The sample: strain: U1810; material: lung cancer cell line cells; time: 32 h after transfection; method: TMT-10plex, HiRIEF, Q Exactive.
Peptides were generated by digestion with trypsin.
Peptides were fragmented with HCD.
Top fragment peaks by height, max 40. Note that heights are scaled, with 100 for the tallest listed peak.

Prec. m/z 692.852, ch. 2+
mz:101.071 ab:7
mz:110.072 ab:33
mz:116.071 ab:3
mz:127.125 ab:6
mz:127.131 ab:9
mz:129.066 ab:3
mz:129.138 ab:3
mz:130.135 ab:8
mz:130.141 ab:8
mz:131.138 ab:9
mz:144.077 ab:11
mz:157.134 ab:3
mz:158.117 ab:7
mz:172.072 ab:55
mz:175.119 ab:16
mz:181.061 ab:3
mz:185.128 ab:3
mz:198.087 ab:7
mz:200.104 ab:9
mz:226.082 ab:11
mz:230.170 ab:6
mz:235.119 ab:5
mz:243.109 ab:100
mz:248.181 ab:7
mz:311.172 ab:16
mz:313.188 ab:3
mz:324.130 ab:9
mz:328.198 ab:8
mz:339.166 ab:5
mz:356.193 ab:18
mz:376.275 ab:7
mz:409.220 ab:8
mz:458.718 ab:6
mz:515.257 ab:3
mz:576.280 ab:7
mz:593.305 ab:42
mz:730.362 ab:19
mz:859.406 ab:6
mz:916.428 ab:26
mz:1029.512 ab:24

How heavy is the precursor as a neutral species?
1383.689 Da, the result of (m/z minus 1.00728) times 2.

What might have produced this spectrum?
(carb)-QAILGEHPSSFR (0.99)

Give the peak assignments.
b2 at 243.11, b1 at 172.07, y5 at 593.31, imm(H) at 110.07, y8 at 916.43, y9 at 1029.51, y6 at 730.36, b3 at 356.19, y1 at 175.12, a1 at 144.08, b2-NH3 at 226.08, int. GEH at 324.13, a3 at 328.20, y3 at 409.22, imm(Q) at 101.07, y5-NH3 at 576.28, y7 at 859.41, y8++ at 458.72, b3-NH3 at 339.17, int. HP at 235.12, y9++ at 515.26, int. AI at 185.13, int. AI-CO at 157.13

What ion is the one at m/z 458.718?
Ion y8++ is the peak at m/z 458.718: the last 8 residues (GEHPSSFR), charge 2+.

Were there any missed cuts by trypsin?
Zero.

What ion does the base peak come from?
m/z 243.109, ion b2, the first 2 residues (QA), charge 1+.